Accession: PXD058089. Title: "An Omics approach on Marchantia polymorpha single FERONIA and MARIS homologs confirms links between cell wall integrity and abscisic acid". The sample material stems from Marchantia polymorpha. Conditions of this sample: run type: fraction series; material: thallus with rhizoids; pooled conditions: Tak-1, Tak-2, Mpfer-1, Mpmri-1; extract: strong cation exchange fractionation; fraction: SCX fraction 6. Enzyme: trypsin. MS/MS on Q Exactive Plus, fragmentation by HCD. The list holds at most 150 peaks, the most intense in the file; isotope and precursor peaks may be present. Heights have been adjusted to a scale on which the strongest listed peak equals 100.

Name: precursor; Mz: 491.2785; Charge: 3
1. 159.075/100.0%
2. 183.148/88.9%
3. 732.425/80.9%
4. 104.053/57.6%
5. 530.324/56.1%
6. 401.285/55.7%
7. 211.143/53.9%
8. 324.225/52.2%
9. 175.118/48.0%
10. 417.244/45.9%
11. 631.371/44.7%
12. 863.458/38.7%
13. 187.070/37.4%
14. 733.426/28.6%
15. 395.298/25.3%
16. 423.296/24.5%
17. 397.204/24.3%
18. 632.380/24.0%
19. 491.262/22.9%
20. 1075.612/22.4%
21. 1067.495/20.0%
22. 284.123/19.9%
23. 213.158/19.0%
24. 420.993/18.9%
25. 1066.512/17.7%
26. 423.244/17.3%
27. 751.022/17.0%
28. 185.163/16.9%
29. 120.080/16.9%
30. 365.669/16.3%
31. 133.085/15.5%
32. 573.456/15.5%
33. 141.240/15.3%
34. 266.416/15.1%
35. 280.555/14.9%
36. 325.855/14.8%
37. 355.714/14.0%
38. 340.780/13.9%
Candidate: DAPILVMTTEILR
Posterior probability: 99%
PTMs: none
Formula: C65H114N16O20S
Calculated monoisotopic mass: 1470.8116 Da
Intensity explained: 73%
Cleavages seen: 9 of 12
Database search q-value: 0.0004
From protein: Helicase ATP-binding domain-containing protein (AXG93_4316s1000, A0A176VRR5)
Species: Marchantia polymorpha
Precursor neutral mass: 1470.814 Da
Residues whose order the peaks leave open: D1-A2, L5-V6
Identified fragments: 175.12 is y1; 401.29 is y3; 530.32 is y4; 631.37 is y5; 732.43 is y6; 863.46 is y7; 1075.61 is y9; 187.07 is b2; 284.12 is b3; 397.20 is b4; 159.08 is a2; 183.15 is internal-PI-CO; 185.16 is internal-LV-CO; 211.14 is internal-PI; 213.16 is internal-LV; 324.23 is internal-PIL; 423.30 is internal-PILV; 104.05 is imm M; 632.38 is y5+i; 733.43 is y6+i